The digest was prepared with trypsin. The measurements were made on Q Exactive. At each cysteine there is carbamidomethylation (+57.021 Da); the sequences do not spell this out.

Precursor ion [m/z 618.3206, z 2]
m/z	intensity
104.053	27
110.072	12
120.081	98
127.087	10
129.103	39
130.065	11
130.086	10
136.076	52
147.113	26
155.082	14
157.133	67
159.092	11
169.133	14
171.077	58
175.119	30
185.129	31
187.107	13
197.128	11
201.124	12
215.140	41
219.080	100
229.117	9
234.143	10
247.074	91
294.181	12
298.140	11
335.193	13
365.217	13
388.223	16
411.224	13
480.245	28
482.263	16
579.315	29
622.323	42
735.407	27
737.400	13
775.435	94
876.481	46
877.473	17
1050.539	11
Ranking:
* DMITPVVDAFK (99%)
Formula: C56H90N12O17S; Monoisotopic mass: 1234.6268 Da; Mass error: -0.1 ppm; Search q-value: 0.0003; Residues the ladder does not order: D1-M2, P5-V6
Fragment matches:
mz,ion
219.080,a2
120.081,F immonium
775.435,y7
247.074,b2
876.481,y8
215.140,internal IT
129.103,y1-H2O
579.315,y5
480.245,y4
104.053,M immonium
147.113,y1
482.263,internal PVVDA
388.223,y7++
169.133,internal PV-CO
411.224,internal PVVD
365.217,y3
294.181,y2
197.128,internal PV
130.086,y1-NH3